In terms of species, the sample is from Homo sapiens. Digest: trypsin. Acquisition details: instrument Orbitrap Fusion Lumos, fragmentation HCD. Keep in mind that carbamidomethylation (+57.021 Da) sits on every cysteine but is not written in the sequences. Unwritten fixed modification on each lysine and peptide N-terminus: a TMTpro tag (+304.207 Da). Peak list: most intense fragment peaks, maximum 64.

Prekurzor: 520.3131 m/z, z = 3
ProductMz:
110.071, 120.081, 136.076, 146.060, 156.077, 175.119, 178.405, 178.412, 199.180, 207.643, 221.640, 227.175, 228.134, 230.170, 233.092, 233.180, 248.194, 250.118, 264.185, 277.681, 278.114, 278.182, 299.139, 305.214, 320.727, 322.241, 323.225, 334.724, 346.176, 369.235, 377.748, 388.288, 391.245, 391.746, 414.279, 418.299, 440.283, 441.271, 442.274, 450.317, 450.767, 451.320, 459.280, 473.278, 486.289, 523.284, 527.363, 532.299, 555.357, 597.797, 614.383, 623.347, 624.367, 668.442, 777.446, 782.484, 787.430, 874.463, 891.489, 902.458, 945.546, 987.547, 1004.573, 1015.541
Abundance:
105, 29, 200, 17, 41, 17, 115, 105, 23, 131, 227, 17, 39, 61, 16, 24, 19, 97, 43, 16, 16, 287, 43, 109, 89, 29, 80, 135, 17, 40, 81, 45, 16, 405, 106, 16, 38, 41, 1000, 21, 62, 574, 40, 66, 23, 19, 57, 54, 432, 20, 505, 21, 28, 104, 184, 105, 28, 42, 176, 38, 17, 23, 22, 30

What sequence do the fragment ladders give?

A precursor at m/z 520.3131 with charge 3+ means a neutral mass of 1557.917 Da.

Series: y; read from: C-terminus; start: water plus a proton (19.018):
y1 451.320: +432.302 = K(+304.21)
y2 614.383: +163.063 = Y
y3 777.446: +163.063 = Y
y4 891.489: +114.043 = N
y5 1004.573: +113.084 = L/I
Taking the last y ion from MH+ leaves 554.35 = a gap that could be H + L/I, after taking off the terminal +304.21

The b-ion series, read from the N-terminus, with a start of 1.007 (one proton):
b1 442.274: +441.267 = H with the terminal +304.21
b2 555.357: +113.083 = L/I
b3 668.442: +113.085 = L/I
b4 782.484: +114.042 = N
b5 945.546: +163.062 = Y
Interval from the last b ion to the full peptide (MH+ less H2O): 595.37 = a gap that could be K(+304.21) + Y

HLLNYYK matches; calculated mass 1557.916 Da. The ladders do not distinguish L from I.

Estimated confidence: secure, 99%
Explained peaks:
- imm. H, 110.071
- imm. Y, 136.076
- internal-LL-CO, 199.180
- b1++, 221.640
- internal-LL, 227.175
- internal-LN, 228.134
- internal-NY-CO, 250.118
- internal-NY, 278.114
- b2++, 278.182
- cleaved tag, 305.214
- b3++, 334.724
- b4++, 391.746
- a1, 414.279
- b1, 442.274
- y1, 451.320
- b5++, 473.278
- a2, 527.363
- b2, 555.357
- y2, 614.383
- b3, 668.442
- y3, 777.446
- b4, 782.484
- y4-NH3, 874.463
- y4, 891.489
- b5, 945.546
- y5-NH3, 987.547
- y5, 1004.573